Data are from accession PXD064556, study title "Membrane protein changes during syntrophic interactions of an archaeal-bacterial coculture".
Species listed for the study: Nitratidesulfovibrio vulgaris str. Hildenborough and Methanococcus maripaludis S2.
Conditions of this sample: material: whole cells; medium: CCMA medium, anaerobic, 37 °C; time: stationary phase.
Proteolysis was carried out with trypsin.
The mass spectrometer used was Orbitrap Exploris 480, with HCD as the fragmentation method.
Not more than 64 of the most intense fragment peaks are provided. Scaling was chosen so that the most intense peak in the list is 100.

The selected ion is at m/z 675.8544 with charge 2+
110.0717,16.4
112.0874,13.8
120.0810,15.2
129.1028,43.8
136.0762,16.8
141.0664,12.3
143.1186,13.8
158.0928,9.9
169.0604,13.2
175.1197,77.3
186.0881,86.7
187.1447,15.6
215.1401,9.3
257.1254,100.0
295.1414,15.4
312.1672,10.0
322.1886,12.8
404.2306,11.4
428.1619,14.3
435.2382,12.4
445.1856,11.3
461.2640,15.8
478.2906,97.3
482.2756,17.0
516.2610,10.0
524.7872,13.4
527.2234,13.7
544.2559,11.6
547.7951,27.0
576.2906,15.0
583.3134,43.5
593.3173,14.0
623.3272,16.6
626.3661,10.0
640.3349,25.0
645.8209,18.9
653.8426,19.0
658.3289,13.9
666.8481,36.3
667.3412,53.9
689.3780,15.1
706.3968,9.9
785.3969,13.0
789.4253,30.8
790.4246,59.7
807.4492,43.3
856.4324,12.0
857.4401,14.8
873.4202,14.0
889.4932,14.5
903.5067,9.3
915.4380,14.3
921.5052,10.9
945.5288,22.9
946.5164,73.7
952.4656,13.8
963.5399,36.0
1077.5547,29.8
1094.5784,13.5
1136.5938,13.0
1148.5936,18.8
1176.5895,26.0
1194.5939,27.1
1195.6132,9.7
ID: ANAMGVTLDFRR
ID confidence: very strong, 99%
Next best: nothing close
PTMs: none | Formula: C57H95N19O17S | Precursor error: +5.1 ppm | Bond coverage: 10 of 11 | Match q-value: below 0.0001 | From protein: IMP cyclohydrolase, putative (DVU_3235, Q726C1) | Organism: Nitratidesulfovibrio vulgaris | Neutral mass: 1349.694 Da | Stretches of unproven order: F10-R11
Annotation: 175.12: y1, 478.29: y3, 593.32: y4, 706.40: y5, 807.45: y6, 404.23: y6++, 963.54: y8, 482.28: y8++, 1094.58: y9, 547.80: y9++, 583.31: y10++, 640.33: y11++, 186.09: b2, 257.13: b3, 445.19: b5, 544.26: b6, 873.42: b9, 1176.59: b11, 461.26: y3-NH3, 576.29: y4-NH3, 689.38: y5-NH3, 790.42: y6-NH3, 889.49: y7-NH3, 945.53: y8-H2O, 946.52: y8-NH3, 1077.55: y9-NH3, 1148.59: y10-NH3, 169.06: b2-NH3, 428.16: b5-NH3, 158.09: a2, 516.26: a6, 666.85: precursor-H2O++, 667.34: precursor-NH3++, 187.14: int TL-CO, 215.14: int TL, 112.09: immonium R-NH3, 120.08: immonium F